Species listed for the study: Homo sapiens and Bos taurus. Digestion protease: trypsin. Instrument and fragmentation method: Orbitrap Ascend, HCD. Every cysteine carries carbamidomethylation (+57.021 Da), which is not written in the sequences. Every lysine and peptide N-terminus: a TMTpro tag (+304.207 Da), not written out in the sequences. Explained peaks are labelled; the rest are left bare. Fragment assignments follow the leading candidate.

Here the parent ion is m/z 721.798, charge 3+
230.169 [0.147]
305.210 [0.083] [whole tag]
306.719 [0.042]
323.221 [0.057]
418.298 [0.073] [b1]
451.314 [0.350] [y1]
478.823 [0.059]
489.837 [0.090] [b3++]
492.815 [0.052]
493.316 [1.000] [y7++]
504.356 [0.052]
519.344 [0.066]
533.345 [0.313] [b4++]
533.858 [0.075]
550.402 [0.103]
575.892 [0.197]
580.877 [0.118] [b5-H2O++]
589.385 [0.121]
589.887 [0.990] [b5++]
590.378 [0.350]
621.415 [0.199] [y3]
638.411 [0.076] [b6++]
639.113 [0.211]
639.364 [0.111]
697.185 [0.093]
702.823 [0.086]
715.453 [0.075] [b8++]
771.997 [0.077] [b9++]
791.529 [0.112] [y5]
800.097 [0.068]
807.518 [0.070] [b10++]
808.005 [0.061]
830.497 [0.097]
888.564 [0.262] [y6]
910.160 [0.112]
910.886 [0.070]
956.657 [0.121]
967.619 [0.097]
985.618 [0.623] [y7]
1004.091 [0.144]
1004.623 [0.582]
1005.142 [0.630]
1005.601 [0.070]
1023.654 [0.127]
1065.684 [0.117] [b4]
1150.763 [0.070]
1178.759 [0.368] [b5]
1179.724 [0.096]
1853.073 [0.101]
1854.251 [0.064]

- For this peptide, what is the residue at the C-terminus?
  Lysine, symbol K.

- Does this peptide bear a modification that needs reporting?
  No reportable modification.

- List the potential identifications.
  LKQSLPPGLAVK, probability 99%

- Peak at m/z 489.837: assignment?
  Ion: b3++. m/z: 489.837. Corresponds to the first 3 residues (LKQ), charge 2+.

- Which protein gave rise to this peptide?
  Large ribosomal subunit protein eL38 (RPL38, P63173, Homo sapiens), residues 56 to 67.

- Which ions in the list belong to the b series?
  b1, b3, b4, b5, b6, b8, b9 and b10.